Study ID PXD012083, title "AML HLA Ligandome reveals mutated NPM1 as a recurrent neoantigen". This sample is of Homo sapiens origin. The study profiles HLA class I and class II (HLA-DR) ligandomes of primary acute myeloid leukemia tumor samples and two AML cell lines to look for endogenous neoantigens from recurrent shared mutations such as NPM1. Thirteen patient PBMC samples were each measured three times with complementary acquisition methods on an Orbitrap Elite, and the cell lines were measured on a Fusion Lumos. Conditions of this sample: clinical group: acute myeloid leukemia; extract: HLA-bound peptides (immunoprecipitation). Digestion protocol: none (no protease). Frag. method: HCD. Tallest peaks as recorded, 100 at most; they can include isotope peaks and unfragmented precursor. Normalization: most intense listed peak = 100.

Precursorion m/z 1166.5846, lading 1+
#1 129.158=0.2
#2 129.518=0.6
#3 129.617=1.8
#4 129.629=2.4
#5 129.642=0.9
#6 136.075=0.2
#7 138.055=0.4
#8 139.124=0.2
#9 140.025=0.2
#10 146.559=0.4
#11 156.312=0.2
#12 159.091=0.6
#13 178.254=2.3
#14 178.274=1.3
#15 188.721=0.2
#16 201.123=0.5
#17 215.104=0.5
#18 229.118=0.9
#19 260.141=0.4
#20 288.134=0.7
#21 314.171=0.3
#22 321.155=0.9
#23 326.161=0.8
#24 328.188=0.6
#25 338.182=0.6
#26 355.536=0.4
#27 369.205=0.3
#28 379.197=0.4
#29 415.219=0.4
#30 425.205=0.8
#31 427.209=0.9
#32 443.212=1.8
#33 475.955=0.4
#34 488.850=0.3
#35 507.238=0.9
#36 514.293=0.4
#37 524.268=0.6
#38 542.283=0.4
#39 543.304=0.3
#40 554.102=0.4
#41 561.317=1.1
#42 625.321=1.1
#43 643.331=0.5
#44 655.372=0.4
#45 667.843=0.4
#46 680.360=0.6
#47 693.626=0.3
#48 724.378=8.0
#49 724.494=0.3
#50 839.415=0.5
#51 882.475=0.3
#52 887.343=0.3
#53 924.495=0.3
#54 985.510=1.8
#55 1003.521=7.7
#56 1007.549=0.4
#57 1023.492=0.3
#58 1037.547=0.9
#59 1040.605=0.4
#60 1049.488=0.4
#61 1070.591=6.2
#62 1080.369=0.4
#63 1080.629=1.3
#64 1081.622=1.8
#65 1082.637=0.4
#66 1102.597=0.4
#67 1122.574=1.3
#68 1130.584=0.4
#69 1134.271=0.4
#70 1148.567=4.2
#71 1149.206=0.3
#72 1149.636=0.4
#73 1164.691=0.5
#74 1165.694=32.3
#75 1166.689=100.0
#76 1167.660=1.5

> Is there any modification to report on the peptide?
No.

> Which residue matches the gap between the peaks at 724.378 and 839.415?
Spacing 115.037 -> aspartate (D), residue mass 115.027.

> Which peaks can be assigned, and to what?
724.38: y5+ | 1148.57: precursor-H2O+ | 443.21: b4+ | 985.51: b8+ | 229.12: b2+ | 1037.55: y8+ | 425.21: b4-H2O+ | 159.09: immonium W | 524.27: y3+ | 328.19: b3+ | 338.18: y2+ | 201.12: a2+ | 643.33: b6+ | 839.42: y6+ | 415.22: a4+ | 542.28: b5+ | 314.17: internal-VVD | 543.30: internal-VTWR | 136.08: immonium Y

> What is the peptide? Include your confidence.
EVVDVTWRY
Confidence: secure
Next best: none in contention

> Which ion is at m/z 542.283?
m/z 542.283 = b5+; the first 5 residues (EVVDV), charge 1+.

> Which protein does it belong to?
Peptide-N(4)-(N-acetyl-beta-glucosaminyl)asparagine amidase (NGLY1, Q96IV0), residues 383 to 391.